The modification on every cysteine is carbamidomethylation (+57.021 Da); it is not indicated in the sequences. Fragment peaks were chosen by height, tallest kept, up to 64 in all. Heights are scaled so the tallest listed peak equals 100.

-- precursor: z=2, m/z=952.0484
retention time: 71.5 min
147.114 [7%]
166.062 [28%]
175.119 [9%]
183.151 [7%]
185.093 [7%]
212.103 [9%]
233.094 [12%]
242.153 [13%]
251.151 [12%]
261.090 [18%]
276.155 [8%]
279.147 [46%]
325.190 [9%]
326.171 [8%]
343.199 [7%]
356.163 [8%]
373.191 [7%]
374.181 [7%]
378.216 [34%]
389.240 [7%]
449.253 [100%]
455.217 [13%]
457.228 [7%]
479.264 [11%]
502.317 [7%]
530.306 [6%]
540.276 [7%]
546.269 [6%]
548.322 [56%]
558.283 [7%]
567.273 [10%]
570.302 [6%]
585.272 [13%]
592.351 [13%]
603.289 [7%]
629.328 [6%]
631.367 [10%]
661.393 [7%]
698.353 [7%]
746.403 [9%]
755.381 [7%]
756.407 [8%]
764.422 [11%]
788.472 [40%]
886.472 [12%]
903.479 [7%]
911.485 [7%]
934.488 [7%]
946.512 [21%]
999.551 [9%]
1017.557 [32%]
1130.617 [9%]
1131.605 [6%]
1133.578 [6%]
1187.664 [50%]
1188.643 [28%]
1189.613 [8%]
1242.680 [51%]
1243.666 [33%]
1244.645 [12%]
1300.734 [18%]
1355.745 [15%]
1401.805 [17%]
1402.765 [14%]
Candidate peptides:
- [Formyl]-HIVAVLPEIDPVLFQGK, probability 90%
Chemical formula: C90H143N21O24 | Theoretical neutral mass: 1902.0615 Da | Explained intensity: 45% | Backbone bonds with an ion: 10 of 16 | Protein match: N-acetyl-D-glucosamine kinase (NAGK, Q9UJ70) | Protein positions: 245-261 | Residues whose order the peaks leave open: P7-D10, P11-V12, F14-G16
Ions assigned: 147.114 [y1], 166.062 [b1], 251.151 [a2], 279.147 [b2], 326.171 [int. IDP], 378.216 [b3], 449.253 [b4], 455.217 [int. PEID], 479.264 [y4], 530.306 [b5-H2O], 548.322 [b5], 592.351 [y5], 788.472 [y7], 886.472 [y8-NH3], 999.551 [y9-NH3], 1242.680 [y11]

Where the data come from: Sample from Homo sapiens. The sample: material: kidney biopsy, formalin-fixed paraffin-embedded; clinical group: focal segmental glomerulosclerosis (children). Protease for the digest: trypsin. Acquisition details: instrument Q Exactive HF, fragmentation HCD.